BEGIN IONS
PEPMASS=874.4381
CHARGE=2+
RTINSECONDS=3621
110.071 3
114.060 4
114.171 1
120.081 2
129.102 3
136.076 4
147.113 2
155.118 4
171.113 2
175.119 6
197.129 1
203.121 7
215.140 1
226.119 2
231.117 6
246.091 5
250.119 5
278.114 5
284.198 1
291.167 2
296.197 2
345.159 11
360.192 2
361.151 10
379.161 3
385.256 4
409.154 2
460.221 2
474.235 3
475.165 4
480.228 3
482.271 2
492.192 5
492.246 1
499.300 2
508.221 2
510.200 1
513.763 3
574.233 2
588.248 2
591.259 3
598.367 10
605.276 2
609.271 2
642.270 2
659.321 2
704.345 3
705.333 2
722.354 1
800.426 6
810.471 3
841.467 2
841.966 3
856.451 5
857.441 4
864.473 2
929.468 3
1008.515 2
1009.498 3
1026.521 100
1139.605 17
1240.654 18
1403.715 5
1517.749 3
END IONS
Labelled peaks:
175.119 y1
385.256 y3
499.300 y4
598.367 y5
800.426 y7
929.468 y8
1026.521 y9
513.763 y9(2+)
1139.605 y10
1240.654 y11
1403.715 y12
1517.749 y13
231.117 b2
345.159 b3
508.221 b4
609.271 b5
722.354 b6
482.271 y4-17
1008.515 y9-18
1009.498 y9-17
591.259 b5-18
704.345 b6-18
705.333 b6-17
203.121 a2
480.228 a4
197.129 internal TL-18
215.140 internal TL
246.091 internal MN
250.119 internal NY-28
278.114 internal NY
361.151 internal NYT-18
379.161 internal NYT
409.154 internal MNY
492.246 internal NYTL
510.200 internal MNYT
642.270 internal PESDVN
136.076 immonium Y
Candidates, best first:
#1 VMNYTLPESDVNPIR | 0.99
Calculated mass: 1746.8611 Da
Explained intensity: 79%
Backbone bonds with an ion: 11 of 14
From protein: Chemotaxis protein CheA (GQ588_11660, A0A857DPU8)
Species: Dehalobacter restrictus
Observed mass: 1746.862 Da
Residues the ladder does not order: V1-M2, S9-D10, P13-I14

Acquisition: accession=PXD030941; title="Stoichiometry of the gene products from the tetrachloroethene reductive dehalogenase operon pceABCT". The origin of the sample is Dehalobacter restrictus. The peptides come from proteins digested with trypsin. Instrument and fragmentation method: Orbitrap Exploris 480, HCD.